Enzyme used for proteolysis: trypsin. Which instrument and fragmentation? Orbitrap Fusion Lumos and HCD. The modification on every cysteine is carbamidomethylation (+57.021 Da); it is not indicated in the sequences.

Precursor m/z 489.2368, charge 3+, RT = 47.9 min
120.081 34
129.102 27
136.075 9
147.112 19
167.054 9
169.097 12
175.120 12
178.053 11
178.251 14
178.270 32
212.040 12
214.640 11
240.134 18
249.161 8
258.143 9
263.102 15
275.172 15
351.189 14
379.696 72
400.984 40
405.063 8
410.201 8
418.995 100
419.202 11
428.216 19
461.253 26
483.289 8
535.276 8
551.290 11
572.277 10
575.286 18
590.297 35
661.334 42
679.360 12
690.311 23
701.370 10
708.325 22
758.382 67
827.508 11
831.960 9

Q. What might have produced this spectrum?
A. EKTSFDPAEWGAK 0.99

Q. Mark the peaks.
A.
| m/z | ion |
|---|---|
| 147.112 | y1 +K |
| 275.172 | y3 +GA |
| 461.253 | y4 +W |
| 590.297 | y5 +E |
| 661.334 | y6 +A |
| 758.382 | y7 +P |
| 379.696 | y7++ |
| 258.143 | b2 +EK |
| 708.325 | b6 |
| 129.102 | y1-H2O |
| 572.277 | y5-H2O |
| 240.134 | b2-H2O |
| 428.216 | b4-H2O |
| 575.286 | b5-H2O |
| 690.311 | b6-H2O |
| 169.097 | int. PA |
| 263.102 | int. FD |
| 120.081 | Imm-F |